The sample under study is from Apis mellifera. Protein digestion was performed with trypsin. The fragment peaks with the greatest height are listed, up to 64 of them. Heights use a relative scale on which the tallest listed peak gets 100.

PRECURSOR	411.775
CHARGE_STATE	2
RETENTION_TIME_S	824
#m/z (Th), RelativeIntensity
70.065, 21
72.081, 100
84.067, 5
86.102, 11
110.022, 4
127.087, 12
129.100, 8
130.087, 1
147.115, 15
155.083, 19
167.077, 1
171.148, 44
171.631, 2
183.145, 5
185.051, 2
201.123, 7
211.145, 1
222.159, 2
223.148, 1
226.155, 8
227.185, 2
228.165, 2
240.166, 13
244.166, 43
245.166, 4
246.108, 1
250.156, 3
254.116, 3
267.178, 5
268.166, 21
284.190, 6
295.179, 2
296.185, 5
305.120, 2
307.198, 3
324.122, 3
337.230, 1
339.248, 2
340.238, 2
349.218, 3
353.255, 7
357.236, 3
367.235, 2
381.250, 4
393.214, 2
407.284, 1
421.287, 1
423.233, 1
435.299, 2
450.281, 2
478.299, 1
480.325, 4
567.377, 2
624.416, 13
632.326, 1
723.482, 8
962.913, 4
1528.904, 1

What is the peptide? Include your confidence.
1) VVGPLLPK - 99%

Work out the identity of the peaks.
70.065 [P immonium], 72.081 [V immonium], 127.087 [int. GP-CO], 129.100 [y1-H2O], 130.087 [y1-NH3], 147.115 [y1], 155.083 [int. GP], 171.148 [a2], 211.145 [int. PL], 226.155 [y2-H2O], 228.165 [a3], 244.166 [y2], 245.166 [y2 13C], 268.166 [int. GPL], 284.190 [y5++], 357.236 [y3], 367.235 [int. VGPL], 381.250 [int. GPLL], 421.287 [int. PLLP], 567.377 [y5], 624.416 [y6], 723.482 [y7]

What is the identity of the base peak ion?
m/z 72.081 is labelled V immonium, which refers to the immonium ion of valine.